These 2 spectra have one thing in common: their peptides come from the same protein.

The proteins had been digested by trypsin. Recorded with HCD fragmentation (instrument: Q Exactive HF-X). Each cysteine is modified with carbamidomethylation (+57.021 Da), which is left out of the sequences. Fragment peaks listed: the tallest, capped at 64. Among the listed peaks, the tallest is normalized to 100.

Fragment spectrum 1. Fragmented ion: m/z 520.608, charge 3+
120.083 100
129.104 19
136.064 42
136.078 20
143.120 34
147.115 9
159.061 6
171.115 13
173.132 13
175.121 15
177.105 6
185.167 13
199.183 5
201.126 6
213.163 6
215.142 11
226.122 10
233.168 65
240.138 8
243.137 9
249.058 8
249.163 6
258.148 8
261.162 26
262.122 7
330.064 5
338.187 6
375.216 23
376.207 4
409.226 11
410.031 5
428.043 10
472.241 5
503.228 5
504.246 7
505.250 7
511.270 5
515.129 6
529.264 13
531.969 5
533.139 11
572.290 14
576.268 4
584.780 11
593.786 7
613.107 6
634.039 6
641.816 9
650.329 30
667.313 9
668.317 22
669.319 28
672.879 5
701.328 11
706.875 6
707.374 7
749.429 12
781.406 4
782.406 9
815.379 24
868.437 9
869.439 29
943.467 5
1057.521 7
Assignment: FLLENKNEYAYR
Conf.: confident, 99%
Other candidates: nothing close
Fragment assignments:
175.121	y1
338.187	y2
409.226	y3
572.290	y4
701.328	y5
815.379	y6
943.467	y7
472.241	y7 2+
1057.521	y8
529.264	y8 2+
593.786	y9 2+
650.329	y10 2+
706.875	y11 2+
261.162	b2
584.780	y9-H2O 2+
641.816	y10-NH3 2+
233.168	a2
215.142	internal LE-CO
243.137	internal LE
120.083	imm F
136.078	imm Y
707.374	y11 2+ iso1

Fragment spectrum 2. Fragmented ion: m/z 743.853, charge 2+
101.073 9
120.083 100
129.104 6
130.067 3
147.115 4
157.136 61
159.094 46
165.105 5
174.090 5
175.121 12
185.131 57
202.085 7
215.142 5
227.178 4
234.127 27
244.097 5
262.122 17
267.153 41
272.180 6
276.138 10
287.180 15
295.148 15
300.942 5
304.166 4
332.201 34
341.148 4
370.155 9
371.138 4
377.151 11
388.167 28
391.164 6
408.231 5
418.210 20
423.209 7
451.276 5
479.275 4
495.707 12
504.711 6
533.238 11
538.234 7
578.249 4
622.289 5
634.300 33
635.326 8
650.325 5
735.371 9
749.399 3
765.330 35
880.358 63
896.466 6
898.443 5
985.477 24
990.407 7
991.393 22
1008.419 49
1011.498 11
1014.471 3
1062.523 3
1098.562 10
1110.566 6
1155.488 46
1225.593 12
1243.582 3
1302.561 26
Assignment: NFDVDFVDEMKK
Conf.: fairly confident, 90%
Other candidates: nothing close
Fragment assignments:
147.115	y1
650.325	y5
749.399	y6
896.466	y7
1011.498	y8
1110.566	y9
1225.593	y10
262.122	b2
377.151	b3
129.104	y1-H2O
234.127	a2
120.083	imm F
Probable co-eluting peptide: NSWISYTPENFK, 2+, precursor 743.36. Ions: b2 202.085, b3 388.167, y3 408.231, y7 898.443, y8 985.477, y9 1098.562

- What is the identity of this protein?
  CDP-glycerol glycerophosphotransferase family protein (CNY62_04720, A0A1D2KKA5, Brochothrix thermosphacta).

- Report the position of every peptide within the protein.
  FLLENKNEYAYR (42-53), NFDVDFVDEMKK (187-198).

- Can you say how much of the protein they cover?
  That is 24 of 384 residues, so 6%.